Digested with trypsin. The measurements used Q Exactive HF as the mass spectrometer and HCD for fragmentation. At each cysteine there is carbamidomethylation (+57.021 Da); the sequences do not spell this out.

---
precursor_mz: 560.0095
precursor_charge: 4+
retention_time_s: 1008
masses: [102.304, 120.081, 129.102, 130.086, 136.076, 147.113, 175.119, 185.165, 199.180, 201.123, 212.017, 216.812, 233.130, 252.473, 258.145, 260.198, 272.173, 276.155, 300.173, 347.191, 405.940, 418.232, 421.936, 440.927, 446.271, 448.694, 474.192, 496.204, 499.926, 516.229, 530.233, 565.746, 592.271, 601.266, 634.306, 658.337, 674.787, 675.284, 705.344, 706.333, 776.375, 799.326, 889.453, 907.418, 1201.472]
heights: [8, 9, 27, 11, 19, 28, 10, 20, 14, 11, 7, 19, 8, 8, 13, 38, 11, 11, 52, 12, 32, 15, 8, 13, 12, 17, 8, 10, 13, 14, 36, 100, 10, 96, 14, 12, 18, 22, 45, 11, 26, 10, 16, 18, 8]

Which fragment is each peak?
129.102 y1-H2O, 130.086 y1-NH3, 136.076 immonium Y, 147.113 y1, 258.145 y2-H2O, 276.155 y2, 347.191 y3, 418.232 y4, 448.694 b8 2+, 516.229 y5-NH3, 530.233 b9 2+, 565.746 b10 2+, 592.271 b11-H2O 2+, 601.266 b11 2+, 634.306 y6, 674.787 b12 2+, 675.284 b12 2+ isotope, 705.344 y7, 776.375 y8, 799.326 b7, 889.453 y9

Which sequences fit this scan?
SHRDESSPYAAM[Oxidation]LAATDAAEK
Confidence: high, 99%

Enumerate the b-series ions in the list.
b7, b8, b9, b10, b11 and b12.

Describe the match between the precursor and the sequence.
Against the calculated m/z of 560.0089, the error is +1.0 ppm.

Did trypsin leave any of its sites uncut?
Yes: after R3 (1 in all).

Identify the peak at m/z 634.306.
The peak at m/z 634.306 is y6: the last 6 residues (TDAAEK), charge 1+.